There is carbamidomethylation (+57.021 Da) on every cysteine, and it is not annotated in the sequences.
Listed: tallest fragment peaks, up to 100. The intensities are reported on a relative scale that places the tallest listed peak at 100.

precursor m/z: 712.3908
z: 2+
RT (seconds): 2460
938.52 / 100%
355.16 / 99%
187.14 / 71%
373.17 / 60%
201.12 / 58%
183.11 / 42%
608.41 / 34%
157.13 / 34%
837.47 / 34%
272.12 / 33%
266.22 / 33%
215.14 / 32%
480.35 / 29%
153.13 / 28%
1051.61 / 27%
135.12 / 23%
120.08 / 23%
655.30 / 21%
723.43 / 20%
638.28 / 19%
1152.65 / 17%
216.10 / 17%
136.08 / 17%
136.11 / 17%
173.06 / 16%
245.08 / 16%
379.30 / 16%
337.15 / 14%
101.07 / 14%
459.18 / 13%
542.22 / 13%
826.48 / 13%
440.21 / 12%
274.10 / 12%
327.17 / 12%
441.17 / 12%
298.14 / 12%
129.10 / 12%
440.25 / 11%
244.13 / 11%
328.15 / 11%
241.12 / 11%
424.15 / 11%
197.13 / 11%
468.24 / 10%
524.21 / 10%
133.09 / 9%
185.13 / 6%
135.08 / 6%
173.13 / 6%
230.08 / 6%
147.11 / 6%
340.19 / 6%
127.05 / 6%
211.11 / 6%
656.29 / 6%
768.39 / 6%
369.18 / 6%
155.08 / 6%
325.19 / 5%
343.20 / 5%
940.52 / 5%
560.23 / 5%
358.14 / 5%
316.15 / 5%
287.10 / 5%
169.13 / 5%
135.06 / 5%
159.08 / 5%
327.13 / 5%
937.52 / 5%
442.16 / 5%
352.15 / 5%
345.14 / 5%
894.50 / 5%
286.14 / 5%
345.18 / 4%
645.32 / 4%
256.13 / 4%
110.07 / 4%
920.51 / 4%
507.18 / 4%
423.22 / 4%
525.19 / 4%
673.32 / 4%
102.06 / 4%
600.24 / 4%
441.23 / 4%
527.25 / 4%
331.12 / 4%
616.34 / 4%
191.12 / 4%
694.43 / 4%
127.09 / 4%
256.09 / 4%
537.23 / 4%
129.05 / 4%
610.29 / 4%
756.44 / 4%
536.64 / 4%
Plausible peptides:
1) GDVTITNDGATILK(+6) [near certain]
Mods: a heavy SILAC label on K14 | Chemical formula: C54[13C]6H104N16O23 | Theoretical neutral mass: 1422.7662 Da | Error: +0.6 ppm | Bonds covered: 11 of 13 | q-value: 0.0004 | Measured neutral mass: 1422.767 Da
Peak assignments:
938.52,y9
355.16,b4-H2O
187.14,int. TI-CO
373.17,b4
201.12,int. VT
183.11,int. VT-H2O
608.41,y6
837.47,y8
272.12,b3
266.22,y2
215.14,int. TI
480.35,y4
153.13,y1
1051.61,y10
135.12,y1-H2O
723.43,y7
1152.65,y11
216.10,int. TN
136.11,y1-NH3
173.06,b2
379.30,y3
298.14,int. DVT-H2O
244.13,a3
197.13,int. TI-H2O
468.24,b5-H2O
173.13,int. VT-CO
230.08,int. ND
343.20,int. GATI
358.14,int. NDGA
316.15,int. DVT
287.10,int. NDG
345.14,int. DGAT
345.18,a4
920.51,y9-H2O
331.12,int. TND

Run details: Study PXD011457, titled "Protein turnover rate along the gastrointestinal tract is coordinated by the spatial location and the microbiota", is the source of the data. In terms of species, the sample is from Mus musculus. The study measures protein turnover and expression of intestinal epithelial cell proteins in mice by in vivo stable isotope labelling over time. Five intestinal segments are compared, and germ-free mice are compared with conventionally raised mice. Sample conditions: treatment: germ-free. Proteins were cut into peptides with trypsin. Fragment ions were generated by HCD.